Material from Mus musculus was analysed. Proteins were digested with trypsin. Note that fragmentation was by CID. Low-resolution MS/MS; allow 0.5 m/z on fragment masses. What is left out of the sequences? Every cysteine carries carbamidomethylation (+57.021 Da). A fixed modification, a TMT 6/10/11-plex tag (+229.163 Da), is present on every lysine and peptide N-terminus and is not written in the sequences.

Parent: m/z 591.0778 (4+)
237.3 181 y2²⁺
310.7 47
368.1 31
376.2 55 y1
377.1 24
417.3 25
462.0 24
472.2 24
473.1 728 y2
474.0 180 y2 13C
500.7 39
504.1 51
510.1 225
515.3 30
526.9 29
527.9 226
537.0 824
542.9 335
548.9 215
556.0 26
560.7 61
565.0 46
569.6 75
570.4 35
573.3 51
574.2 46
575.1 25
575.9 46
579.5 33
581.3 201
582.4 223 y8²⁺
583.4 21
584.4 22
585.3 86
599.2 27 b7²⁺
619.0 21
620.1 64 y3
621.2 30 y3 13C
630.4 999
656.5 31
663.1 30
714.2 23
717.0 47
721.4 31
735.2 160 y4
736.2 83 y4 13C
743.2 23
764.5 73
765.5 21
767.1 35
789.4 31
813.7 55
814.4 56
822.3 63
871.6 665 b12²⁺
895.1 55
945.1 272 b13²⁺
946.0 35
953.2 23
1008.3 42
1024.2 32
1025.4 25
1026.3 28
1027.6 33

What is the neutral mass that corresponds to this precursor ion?
2360.282 Da; that is (m/z − 1.00728) times 4.

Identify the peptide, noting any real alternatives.
KPTEDPANDTVDFPK
Match confidence: 99%
Alternative assignments: nothing close